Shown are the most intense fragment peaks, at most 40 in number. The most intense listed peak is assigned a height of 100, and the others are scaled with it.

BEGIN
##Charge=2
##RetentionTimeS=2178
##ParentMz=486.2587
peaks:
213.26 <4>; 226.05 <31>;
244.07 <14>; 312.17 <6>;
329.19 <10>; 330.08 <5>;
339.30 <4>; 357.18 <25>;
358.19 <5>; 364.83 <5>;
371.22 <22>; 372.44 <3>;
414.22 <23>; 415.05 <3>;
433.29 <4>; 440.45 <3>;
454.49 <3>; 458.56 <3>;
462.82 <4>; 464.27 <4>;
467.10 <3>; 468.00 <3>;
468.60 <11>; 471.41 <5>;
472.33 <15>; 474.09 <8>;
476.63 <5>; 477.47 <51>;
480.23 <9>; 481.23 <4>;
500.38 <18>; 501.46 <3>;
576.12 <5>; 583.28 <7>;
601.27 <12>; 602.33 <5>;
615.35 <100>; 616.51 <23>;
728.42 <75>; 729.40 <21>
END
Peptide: GSVIDEPVR
Confidence: confident
Mods: none; Chemical formula: C41H70N12O15; Calculated monoisotopic mass: 970.5084 Da; Protein: Proliferation marker protein Ki-67 (MKI67, P46013); Protein positions: 73-81; Organism: Homo sapiens; Precursor neutral mass: 970.503 Da; Residues the ladder does not order: G1-S2, P7-R9
Peak identities: 371.22 is y3, 500.38 is y4, 615.35 is y5, 728.42 is y6, 364.83 is y6^2, 414.22 is y7^2, 244.07 is b3, 357.18 is b4, 472.33 is b5, 601.27 is b6, 226.05 is b3-H2O, 339.30 is b4-H2O, 583.28 is b6-H2O, 329.19 is a4, 477.47 is precursor-H2O^2, 358.19 is b4 iso1, 501.46 is y4 iso1, 602.33 is b6 iso1, 616.51 is y5 iso1, 729.40 is y6 iso1

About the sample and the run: The sample under study is from Homo sapiens. Proteolytic enzyme: trypsin. Fragmentation by CID; spectra measured on LTQ Orbitrap Velos. Fragments were measured at unit resolution, so match them within 0.5 m/z.